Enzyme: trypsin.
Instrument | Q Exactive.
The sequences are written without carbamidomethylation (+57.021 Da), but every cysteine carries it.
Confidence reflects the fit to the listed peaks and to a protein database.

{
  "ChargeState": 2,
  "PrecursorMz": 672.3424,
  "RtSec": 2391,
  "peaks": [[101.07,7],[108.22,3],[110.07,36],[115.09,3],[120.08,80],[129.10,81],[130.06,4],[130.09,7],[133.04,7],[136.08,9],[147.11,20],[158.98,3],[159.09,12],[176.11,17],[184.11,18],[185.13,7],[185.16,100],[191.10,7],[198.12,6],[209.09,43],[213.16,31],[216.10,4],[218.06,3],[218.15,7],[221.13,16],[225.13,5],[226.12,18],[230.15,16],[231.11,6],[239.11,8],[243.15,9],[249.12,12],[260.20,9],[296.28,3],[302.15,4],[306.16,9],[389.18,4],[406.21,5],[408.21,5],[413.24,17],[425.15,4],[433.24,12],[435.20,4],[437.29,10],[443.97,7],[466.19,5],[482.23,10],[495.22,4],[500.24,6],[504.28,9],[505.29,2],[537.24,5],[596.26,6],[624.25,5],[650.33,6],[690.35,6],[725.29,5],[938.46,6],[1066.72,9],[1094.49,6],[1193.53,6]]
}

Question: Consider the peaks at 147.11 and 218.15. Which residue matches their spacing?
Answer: The residue mass of alanine (A) is 71.04, which matches the gap of 71.04.

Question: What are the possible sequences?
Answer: NKYTFWASQAK - 0.99

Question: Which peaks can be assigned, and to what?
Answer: 101.07 is immonium Q, 120.08 is immonium F, 129.10 is y1-H2O, 130.09 is y1-NH3, 136.08 is immonium Y, 147.11 is y1, 159.09 is immonium W, 218.15 is y2, 225.13 is b2-H2O, 226.12 is b2-NH3, 243.15 is b2, 389.18 is b3-NH3, 406.21 is b3, 433.24 is y4, 435.20 is internal-TFW, 504.28 is y5, 690.35 is y6, 938.46 is y8